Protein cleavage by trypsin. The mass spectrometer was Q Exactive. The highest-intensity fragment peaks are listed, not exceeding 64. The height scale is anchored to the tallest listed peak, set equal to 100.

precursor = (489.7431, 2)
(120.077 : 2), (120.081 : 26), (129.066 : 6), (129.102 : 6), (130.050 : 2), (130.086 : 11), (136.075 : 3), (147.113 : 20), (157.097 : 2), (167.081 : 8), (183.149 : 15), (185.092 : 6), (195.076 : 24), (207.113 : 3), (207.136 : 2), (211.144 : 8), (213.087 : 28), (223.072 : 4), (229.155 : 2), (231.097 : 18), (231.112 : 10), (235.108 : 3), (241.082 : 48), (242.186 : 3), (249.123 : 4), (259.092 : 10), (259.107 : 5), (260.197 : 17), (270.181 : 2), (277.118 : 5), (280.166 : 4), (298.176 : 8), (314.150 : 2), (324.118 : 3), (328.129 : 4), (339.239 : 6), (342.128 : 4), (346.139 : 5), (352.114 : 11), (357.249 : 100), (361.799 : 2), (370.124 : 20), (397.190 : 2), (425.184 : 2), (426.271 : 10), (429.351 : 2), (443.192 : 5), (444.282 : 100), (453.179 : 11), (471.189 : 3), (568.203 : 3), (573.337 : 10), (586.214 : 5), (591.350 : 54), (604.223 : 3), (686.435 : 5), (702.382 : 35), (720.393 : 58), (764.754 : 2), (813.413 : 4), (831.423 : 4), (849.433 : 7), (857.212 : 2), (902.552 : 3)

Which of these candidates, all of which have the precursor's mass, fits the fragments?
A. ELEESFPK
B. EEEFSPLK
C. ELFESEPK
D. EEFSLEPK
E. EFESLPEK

EEEFSPLK, option B.

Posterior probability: 0.99
Peaks accounted for:
147.113,y(1)+
260.197,y(2)+
357.249,y(3)+
444.282,y(4)+
591.350,y(5)+
720.393,y(6)+
849.433,y(7)+
259.092,b(2)+
129.102,y(1)-H2O+
130.086,y(1)-NH3+
242.186,y(2)-H2O+
339.239,y(3)-H2O+
426.271,y(4)-H2O+
573.337,y(5)-H2O+
702.382,y(6)-H2O+
831.423,y(7)-H2O+
241.082,b(2)-H2O+
370.124,b(3)-H2O+
604.223,b(5)-H2O+
231.097,a(2)+
157.097,int. SP-CO
167.081,int. SP-H2O
183.149,int. PL-CO
185.092,int. SP
207.113,int. FS-CO
211.144,int. PL
235.108,int. FS
249.123,int. EF-CO
259.107,int. EF-H2O
277.118,int. EF
280.166,int. SPL-H2O
298.176,int. SPL
120.081,F immonium